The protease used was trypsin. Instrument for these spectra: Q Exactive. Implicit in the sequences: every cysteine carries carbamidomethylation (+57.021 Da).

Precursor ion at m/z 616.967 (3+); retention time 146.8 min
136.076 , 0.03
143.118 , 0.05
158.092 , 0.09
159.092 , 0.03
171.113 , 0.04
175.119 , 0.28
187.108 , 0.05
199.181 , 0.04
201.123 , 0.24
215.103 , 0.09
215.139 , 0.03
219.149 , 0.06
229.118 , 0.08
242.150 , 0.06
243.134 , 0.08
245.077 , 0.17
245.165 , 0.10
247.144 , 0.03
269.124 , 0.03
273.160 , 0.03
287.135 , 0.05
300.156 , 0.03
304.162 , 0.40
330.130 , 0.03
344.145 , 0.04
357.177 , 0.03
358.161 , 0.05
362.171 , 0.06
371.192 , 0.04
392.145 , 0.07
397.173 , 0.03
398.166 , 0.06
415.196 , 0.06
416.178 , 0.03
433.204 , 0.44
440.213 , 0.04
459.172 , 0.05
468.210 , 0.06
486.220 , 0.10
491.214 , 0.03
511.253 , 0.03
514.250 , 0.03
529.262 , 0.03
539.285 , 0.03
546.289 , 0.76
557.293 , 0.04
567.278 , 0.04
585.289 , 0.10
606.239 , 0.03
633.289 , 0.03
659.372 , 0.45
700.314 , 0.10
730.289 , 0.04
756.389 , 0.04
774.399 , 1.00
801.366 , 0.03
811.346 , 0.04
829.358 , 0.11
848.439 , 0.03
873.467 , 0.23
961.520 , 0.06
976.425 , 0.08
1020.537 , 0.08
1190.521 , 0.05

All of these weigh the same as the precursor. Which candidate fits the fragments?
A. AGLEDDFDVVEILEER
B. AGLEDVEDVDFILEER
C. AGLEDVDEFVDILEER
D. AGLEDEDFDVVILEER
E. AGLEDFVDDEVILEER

Option C.

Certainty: 0.99
Ions assigned:
  143.118 int GL-CO
  158.092 y1-NH3
  171.113 int GL
  175.119 y1
  187.108 int DV-CO
  201.123 int DI-CO
  215.103 int DV
  215.139 int LE-CO
  219.149 int FV-CO
  229.118 int DI
  242.150 b3
  243.134 int LE
  245.077 int ED
  247.144 int FV
  287.135 y2-NH3
  300.156 int GLE
  304.162 y2
  330.130 int DVD
  344.145 int EDV
  358.161 int LED
  362.171 int FVD
  371.192 b4
  392.145 int DEF
  415.196 y3-H2O
  416.178 y3-NH3
  433.204 y3
  459.172 int EDVD
  468.210 b5-H2O
  486.220 b5
  491.214 int VDEF
  529.262 y4-NH3
  546.289 y4
  557.293 a6
  567.278 b6-H2O
  585.289 b6
  659.372 y5
  700.314 b7
  756.389 y6-H2O
  774.399 y6
  801.366 a8
  811.346 b8-H2O
  829.358 b8
  873.467 y7
  976.425 b9
  1020.537 y8
  1190.521 b11